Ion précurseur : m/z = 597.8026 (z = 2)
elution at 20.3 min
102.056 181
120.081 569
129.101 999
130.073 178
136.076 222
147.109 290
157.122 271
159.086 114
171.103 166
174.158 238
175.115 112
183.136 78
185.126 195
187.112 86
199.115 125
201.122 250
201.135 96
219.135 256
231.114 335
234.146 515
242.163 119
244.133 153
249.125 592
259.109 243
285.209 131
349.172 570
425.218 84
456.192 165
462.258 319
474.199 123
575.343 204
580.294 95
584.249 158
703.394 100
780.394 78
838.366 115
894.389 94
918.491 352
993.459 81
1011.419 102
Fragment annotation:
mz,ion
249.125,a(2)
349.172,y(3)
120.081,Imm-F
234.146,y(2)
918.491,y(9)
462.258,y(4)
259.109,b(2)-18
575.343,y(5)
102.056,a(1)
474.199,b(5)-18
703.394,y(6)
What it could be: {"EFGGTQIIN(deam)SK": 0.99}
Modifications: deamidation on N9
Elemental formula: C52H83N13O19
Mass error: -1.8 ppm
Intensity explained: 41%
Measured neutral mass: 1193.591 Da

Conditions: The proteins underwent trypsin digestion.